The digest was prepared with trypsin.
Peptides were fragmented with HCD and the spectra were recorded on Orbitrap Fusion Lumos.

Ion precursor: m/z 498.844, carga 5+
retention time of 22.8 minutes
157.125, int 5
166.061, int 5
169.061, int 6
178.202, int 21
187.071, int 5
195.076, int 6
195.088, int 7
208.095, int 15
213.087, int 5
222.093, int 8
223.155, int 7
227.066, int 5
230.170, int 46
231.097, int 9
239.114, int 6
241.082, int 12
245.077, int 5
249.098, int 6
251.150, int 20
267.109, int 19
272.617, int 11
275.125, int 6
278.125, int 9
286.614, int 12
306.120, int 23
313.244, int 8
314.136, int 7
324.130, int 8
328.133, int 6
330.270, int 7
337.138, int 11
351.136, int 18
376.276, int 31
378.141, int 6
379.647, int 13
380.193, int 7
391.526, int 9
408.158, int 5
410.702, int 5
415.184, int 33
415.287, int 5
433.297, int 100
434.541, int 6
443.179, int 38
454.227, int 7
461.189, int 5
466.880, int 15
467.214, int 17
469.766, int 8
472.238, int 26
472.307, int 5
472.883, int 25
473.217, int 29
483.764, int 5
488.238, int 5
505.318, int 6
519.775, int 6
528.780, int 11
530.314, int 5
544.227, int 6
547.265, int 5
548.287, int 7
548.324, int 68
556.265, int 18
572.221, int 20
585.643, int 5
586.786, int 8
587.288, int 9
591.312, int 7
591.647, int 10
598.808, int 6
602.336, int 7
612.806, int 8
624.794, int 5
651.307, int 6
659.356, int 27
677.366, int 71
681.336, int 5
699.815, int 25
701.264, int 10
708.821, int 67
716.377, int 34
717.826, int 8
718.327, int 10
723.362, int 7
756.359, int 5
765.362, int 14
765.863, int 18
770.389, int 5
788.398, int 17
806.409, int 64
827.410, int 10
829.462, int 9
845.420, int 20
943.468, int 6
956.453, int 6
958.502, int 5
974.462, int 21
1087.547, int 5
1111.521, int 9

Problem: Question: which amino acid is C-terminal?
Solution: Lysine, written K.

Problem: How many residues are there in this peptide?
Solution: 18 residues long.

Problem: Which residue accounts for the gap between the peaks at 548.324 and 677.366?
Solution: Observed difference: 129.042. Matching residue: glutamate (E). Residue mass: 129.043.

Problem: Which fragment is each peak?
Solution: 376.28: y1 +K[TMT6plex]; 433.30: y2 +G; 548.32: y3 +D; 677.37: y4 +E; 806.41: y5 +E; 943.47: y6 +H; 472.24: y6(2+); 528.78: y7(2+) +L; 591.31: y12(3+); 187.07: b2 +EG; 324.13: b3 +H; 461.19: b4 +H; 231.10: b4(2+); 717.83: b11(2+); 415.29: y2-H2O; 530.31: y3-H2O; 659.36: y4-H2O; 788.40: y5-H2O; 519.78: y7-H2O(2+); 169.06: b2-H2O; 306.12: b3-H2O; 443.18: b4-H2O; 222.09: b4-H2O(2+); 572.22: b5-H2O; 286.61: b5-H2O(2+); 701.26: b6-H2O; 351.14: b6-H2O(2+); 379.65: b7-H2O(2+); 408.16: b8-H2O(2+); 586.79: b9-H2O(2+); 651.31: b10-H2O(2+); 708.82: b11-H2O(2+); 765.36: b12-H2O(2+); 195.09: GH internal; 223.16: LH-CO internal; 227.07: ED-H2O internal; 239.11: HE-CO internal; 245.08: ED internal; 249.10: HE-H2O internal; 251.15: LH internal; 267.11: HE internal; 275.13: HH internal; 380.19: LHE internal; 472.31: GGK[TMT6plex] internal; 602.34: K[TMT6plex]ED internal; 230.17: tag ion; 587.29: b9-H2O(2+)+i; 591.65: y12(3+)+i; 718.33: b11(2+)+i; 765.86: b12-H2O(2+)+i

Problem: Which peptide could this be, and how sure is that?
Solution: EGHHEEGGK[TMT6plex]EDLHEEDGK[TMT6plex] (0.99)

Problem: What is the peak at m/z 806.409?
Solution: It is y5 at m/z 806.409: the last 5 residues (EEDGK), charge 1+.

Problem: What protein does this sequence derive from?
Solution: High mobility group nucleosome-binding domain-containing protein 5 (Hmgn5, Q9JL35), residues 336 to 353.